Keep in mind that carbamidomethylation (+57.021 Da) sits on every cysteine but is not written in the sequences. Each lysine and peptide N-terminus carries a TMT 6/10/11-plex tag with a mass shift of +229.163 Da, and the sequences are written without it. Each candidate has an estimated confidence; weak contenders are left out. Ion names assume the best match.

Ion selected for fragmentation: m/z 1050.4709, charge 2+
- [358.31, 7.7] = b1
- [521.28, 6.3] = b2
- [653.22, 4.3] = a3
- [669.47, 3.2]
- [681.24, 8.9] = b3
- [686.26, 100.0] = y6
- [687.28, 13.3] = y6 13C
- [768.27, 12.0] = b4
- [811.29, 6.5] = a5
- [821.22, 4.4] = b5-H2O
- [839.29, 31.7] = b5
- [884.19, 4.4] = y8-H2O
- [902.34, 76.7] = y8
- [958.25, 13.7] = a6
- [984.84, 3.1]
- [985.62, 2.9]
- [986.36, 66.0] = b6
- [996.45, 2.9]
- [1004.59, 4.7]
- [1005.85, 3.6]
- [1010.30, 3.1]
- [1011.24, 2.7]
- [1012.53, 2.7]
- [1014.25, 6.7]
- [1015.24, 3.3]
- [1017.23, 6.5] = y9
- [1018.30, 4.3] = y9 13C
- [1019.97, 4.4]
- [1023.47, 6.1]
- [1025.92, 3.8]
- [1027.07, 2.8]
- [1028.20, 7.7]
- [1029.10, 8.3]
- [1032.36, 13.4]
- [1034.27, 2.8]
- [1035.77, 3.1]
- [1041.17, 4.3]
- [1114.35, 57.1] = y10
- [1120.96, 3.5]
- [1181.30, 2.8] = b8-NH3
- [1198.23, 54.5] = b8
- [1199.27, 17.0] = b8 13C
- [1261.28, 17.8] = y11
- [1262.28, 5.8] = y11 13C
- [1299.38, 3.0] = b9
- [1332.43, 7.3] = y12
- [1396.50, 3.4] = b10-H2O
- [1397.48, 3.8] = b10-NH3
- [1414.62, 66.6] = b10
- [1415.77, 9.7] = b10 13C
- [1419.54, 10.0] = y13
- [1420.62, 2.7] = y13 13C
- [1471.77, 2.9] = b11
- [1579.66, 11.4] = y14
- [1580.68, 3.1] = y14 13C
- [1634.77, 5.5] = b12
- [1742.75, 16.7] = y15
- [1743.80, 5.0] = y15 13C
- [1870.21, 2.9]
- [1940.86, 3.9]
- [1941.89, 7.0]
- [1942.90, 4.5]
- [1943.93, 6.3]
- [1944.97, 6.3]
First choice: QYCSAFPDTDGYFGSR [high]
Formula: C90[13C]4H131N22[15N]O30S
Monoisotopic mass: 2098.9257 Da
Cleavages seen: 12 of 15
Protein match: mRNA (2'-O-methyladenosine-N(6)-)-methyltransferase (PCIF1, Q9H4Z3)
Protein positions: 522-537
Taxon: Homo sapiens
Measured neutral mass: 2098.927 Da

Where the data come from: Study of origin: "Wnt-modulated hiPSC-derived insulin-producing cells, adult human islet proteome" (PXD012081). The sample was obtained from Homo sapiens. Sample details: run type: fraction series; material: hiPSC-derived pancreatic endocrine cells and adult pancreatic islets (mixed in TMT pool); extract: basic pH reversed-phase peptide fraction. The digesting enzyme was trypsin. The fragmentation method was CID, and the measurements were made on Orbitrap Fusion. Expect fragment mass errors of up to 0.5 m/z.